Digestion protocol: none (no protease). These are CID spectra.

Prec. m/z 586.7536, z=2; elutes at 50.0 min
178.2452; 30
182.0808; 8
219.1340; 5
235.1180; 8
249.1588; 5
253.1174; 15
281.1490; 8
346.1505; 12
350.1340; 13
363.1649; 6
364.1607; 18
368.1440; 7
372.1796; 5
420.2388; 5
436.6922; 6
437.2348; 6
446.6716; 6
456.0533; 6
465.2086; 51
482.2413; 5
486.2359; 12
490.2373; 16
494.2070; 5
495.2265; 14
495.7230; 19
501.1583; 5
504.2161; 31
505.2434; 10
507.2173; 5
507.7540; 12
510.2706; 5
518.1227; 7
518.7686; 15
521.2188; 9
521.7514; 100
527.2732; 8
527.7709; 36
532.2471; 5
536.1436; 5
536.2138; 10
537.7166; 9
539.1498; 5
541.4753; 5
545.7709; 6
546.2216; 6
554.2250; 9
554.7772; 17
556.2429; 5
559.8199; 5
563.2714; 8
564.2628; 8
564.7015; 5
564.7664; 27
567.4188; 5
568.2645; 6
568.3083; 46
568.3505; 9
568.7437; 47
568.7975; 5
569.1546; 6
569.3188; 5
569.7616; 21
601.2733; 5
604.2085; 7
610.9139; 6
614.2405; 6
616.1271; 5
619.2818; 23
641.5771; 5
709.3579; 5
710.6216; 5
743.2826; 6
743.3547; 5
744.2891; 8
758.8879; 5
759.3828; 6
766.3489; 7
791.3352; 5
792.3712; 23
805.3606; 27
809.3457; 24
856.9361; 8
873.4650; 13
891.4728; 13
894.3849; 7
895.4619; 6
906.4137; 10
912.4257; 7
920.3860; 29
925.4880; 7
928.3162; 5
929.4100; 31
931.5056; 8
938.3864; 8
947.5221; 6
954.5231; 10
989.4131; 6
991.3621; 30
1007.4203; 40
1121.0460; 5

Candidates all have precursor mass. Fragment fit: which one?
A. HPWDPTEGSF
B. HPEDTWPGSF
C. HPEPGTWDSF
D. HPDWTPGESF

Answer: C

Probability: 99%
Labelled peaks:
ion	m/z
b2	235.1180
y2	253.1174
b3-H2O	346.1505
y3-H2O	350.1340
b3	364.1607
y3	368.1440
b9++	504.2161
y4-H2O	536.2138
y4	554.2250
b6-H2O	601.2733
b6	619.2818
y7-H2O	791.3352
b7	805.3606
y7	809.3457
b8	920.3860
y8	938.3864
b9-H2O	989.4131
b9	1007.4203